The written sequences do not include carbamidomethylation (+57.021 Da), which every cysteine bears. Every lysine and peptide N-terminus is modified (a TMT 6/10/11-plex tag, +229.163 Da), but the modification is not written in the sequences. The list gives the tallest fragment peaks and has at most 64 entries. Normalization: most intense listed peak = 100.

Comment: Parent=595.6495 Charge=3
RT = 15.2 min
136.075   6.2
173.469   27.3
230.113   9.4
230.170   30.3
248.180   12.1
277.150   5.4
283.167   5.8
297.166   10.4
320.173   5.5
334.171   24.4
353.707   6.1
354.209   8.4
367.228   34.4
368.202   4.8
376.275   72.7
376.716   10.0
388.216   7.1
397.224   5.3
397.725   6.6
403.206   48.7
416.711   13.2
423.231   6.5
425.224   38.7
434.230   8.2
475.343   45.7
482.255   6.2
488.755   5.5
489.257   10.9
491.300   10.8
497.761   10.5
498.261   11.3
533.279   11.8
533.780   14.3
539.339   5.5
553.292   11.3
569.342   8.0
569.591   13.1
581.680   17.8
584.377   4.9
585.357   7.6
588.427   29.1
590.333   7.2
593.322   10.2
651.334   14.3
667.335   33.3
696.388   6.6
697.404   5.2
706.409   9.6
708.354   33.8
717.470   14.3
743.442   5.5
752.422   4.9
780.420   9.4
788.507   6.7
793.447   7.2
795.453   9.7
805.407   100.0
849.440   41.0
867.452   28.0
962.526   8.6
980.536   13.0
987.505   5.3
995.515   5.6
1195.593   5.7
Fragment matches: y1 +K at 376.28; y2 +D at 491.30; y3 +C at 651.33; y4 +G at 708.35; y5 +P at 805.41; y5^2 at 403.21; b1 +H at 367.23; b2 +D at 482.26; b3 +A at 553.29; b3^2 at 277.15; b4 +N at 667.34; b4^2 at 334.17; b5 +I at 780.42; b6 +S at 867.45; b6^2 at 434.23; b7 +I at 980.54; y7-H2O at 987.51; b6-H2O at 849.44; b6-H2O^2 at 425.22; b7-H2O at 962.53; a5 at 752.42; whole tag at 230.17
Best match: HDANISIPGCDK
Probability correct: 0.99
Close rivals: none found
Modifications: only the fixed ones | Calculated mass: 1783.9293 Da | Precursor error: -1.5 ppm | Matched intensity: 57% | Bonds covered: 11 of 11 | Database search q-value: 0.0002 | Source protein: dihydroxy-acid dehydratase (CTHT_0072480, G0SFX4) | Neutral mass: 1783.927 Da | Order taken from the database: none
Apparently also in the isolation window: HPELSSNAELVK (3+), giving y2 at 475.34; y3 at 588.43; b3 at 593.32; b4 at 706.41; y4 at 717.47; y5 at 788.51

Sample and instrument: This one is from Thermochaetoides thermophila. Sample details: strain: CGMCC 3.17990; material: mycelium; medium: CCM medium; time: 3 days growth; temperature: 30, 50 and 55 °C mixed in one TMT set; fraction: 15. Protein digestion was performed with trypsin. Tandem mass spectra were obtained on Q Exactive Plus by means of HCD fragmentation.